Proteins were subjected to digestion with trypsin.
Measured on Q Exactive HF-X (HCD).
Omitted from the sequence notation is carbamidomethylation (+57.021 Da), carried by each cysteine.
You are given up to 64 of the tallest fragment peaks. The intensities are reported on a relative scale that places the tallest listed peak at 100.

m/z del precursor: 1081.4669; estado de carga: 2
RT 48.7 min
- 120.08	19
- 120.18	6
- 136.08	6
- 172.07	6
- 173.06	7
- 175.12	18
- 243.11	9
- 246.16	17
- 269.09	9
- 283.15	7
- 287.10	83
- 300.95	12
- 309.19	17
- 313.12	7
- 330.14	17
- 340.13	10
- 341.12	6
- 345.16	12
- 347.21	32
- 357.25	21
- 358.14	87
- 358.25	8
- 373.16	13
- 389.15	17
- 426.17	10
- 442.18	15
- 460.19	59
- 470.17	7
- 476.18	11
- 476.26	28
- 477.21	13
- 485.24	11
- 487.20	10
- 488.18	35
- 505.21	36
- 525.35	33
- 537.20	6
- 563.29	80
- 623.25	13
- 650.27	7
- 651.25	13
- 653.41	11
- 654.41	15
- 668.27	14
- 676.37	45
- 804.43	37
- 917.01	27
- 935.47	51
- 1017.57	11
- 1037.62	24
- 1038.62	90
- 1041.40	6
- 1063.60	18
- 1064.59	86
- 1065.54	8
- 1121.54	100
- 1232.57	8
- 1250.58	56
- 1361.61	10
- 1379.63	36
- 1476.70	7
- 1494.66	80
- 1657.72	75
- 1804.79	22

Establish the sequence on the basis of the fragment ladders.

The precursor sits at m/z 1081.4669 with charge 2+, so the neutral mass is 2160.919 Da.

With water plus a proton (19.018) as the starting point, the y ladder from the C-terminus reads:
y1 175.12: +156.10 = R
y2 246.16: +71.04 = A
y3 347.21: +101.05 = T
y4 476.26: +129.05 = E
y5 563.29: +87.03 = S
y6 676.37: +113.08 = L/I
y7 804.43: +128.06 = Q
y8 935.47: +131.04 = M
y? 1121.54: +186.07 = possibly W, or A + D, or E + G
y? 1250.58: +129.04 = E
y? 1379.63: +129.05 = E
y? 1494.66: +115.03 = D
y? 1657.72: +163.06 = Y
y? 1804.79: +147.07 = F
From the last y ion to the whole peptide (MH+): 357.14 = a stretch that the mass alone does not identify

b ions in order from the N-terminus, measured from a proton (1.007):
b2 173.06: +172.05 = possibly D + G
b3 287.10: +114.04 = N
b4 358.14: +71.04 = A
b5 505.21: +147.07 = F
b6 668.27: +163.06 = Y

The steps fix <gap 172.05>NAFYDEE<gap 186.07>MQLSETAR, where a mass stands for residues that they leave open. L is written for L/I.

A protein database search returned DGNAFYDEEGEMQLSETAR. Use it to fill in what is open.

172.05: DG, 172.048 by calculation
186.07: GE, 186.064 by calculation
Calculated mass 2160.891 Da; observed 2160.919 Da.

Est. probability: 99%
Ion assignments: 120.08 -> Imm-F, 136.08 -> Imm-Y, 172.07 -> GN internal, 173.06 -> b2, 175.12 -> y1, 243.11 -> GNA internal, 246.16 -> y2, 269.09 -> b3-H2O, 287.10 -> b3, 330.14 -> a4, 340.13 -> b4-H2O, 341.12 -> b4-NH3, 347.21 -> y3, 358.14 -> b4, 389.15 -> EMQ internal, 426.17 -> FYD internal, 476.26 -> y4, 477.21 -> a5, 487.20 -> b5-H2O, 488.18 -> b5-NH3, 505.21 -> b5, 563.29 -> y5, 650.27 -> b6-H2O, 651.25 -> b6-NH3, 668.27 -> b6, 676.37 -> y6, 804.43 -> y7, 935.47 -> y8, 1121.54 -> y10, 1232.57 -> y11-H2O, 1250.58 -> y11, 1361.61 -> y12-H2O, 1379.63 -> y12, 1494.66 -> y13, 1657.72 -> y14, 1804.79 -> y15